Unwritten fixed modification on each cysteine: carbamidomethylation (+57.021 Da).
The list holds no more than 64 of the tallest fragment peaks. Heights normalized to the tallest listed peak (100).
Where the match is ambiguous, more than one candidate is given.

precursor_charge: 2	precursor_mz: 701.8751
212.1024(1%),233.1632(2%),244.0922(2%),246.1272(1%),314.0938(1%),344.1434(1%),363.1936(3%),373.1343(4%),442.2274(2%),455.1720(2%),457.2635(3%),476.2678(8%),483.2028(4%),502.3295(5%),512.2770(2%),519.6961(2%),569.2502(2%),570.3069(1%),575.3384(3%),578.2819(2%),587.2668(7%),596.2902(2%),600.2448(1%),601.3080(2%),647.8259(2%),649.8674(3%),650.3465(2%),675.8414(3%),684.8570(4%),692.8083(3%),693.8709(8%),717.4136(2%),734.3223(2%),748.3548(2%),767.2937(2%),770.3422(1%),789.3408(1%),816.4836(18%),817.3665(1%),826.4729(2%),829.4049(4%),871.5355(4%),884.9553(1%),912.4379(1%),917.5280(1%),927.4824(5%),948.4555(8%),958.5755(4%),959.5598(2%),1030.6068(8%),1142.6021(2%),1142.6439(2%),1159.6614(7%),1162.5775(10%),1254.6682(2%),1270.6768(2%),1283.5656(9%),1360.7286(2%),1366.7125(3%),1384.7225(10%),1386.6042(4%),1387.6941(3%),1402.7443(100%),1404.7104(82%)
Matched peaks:
1402.74	parent
816.48	y7
476.27	y4
1030.61	y8
587.27	b4
1159.66	y9
927.48	b7
373.13	b3
363.19	y3
575.34	y5
1142.64	y9-NH3
1270.68	y10-H2O
244.09	b2
512.28	b8-NH3++
569.25	b4-H2O
First choice: NEEK(+86.04)IQVLTDK (0.90)
Elemental formula: C60H103N15O23; Theoretical neutral mass: 1401.7351 Da; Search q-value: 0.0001; Protein match: Luc7-like protein 3 (Luc7l3, Q5SUF2); Species: Mus musculus; Order not fixed by the main ion series: N1-E2, I5-Q6, T9-K11

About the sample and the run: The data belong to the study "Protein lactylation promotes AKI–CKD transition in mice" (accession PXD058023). The sample was obtained from Mus musculus. Sample conditions: material: kidney. The proteins underwent trypsin digestion. Analysis was carried out on timsTOF Pro. Where isotope peaks gave a fragment's charge, it was converted to its singly charged m/z.